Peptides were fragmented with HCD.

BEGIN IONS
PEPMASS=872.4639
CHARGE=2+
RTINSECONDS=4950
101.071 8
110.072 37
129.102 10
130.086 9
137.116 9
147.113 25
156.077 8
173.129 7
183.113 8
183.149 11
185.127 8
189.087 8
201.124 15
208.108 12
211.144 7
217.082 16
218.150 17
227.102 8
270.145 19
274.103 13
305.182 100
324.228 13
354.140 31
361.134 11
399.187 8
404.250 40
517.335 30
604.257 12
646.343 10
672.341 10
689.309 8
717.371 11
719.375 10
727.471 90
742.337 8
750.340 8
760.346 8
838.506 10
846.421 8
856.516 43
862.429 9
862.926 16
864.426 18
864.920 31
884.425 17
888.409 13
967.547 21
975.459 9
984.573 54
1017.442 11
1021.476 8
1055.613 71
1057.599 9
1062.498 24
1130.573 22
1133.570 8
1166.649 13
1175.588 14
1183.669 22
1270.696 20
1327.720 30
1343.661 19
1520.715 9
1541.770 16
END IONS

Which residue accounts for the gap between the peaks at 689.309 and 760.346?
Observed 71.037, residue mass 71.037, matched to alanine (A).

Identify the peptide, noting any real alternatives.
1. ISSEGSQAQEPILVSAK - near certain, 99%

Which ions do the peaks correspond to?
- y1+ +K, 147.113
- y2+ +A, 218.150
- y3+ +S, 305.182
- y4+ +V, 404.250
- y5+ +L, 517.335
- y7+ +PI, 727.471
- y8+ +E, 856.516
- y9+ +Q, 984.573
- y10+ +A, 1055.613
- y11+ +Q, 1183.669
- y12+ +S, 1270.696
- y13+ +G, 1327.720
- b2+ +IS, 201.124
- b7+, 689.309
- b8+ +A, 760.346
- b9+ +Q, 888.409
- b10+ +E, 1017.442
- y1-H2O+, 129.102
- y1-NH3+, 130.086
- y8-H2O+, 838.506
- y9-NH3+, 967.547
- y11-NH3+, 1166.649
- b2-H2O+, 183.113
- b3-H2O+, 270.145
- b4-H2O+, 399.187
- b8-H2O+, 742.337
- a2+, 173.129
- internal PI-CO, 183.149
- internal SE-CO, 189.087
- internal PI, 211.144
- internal SE, 217.082
- internal EP, 227.102
- internal SEG, 274.103
- internal PIL, 324.228
- internal SSEG, 361.134
- imm Q, 101.071

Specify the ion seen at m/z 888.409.
Assignment for m/z 888.409: b9+, i.e. the first 9 residues (ISSEGSQAQ), charge 1+.

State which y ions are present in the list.
y1, y2, y3, y4, y5, y7, y8, y9, y10, y11, y12 and y13.

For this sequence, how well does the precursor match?
The calculated m/z equals 872.4598; accordingly, the error equals +4.7 ppm.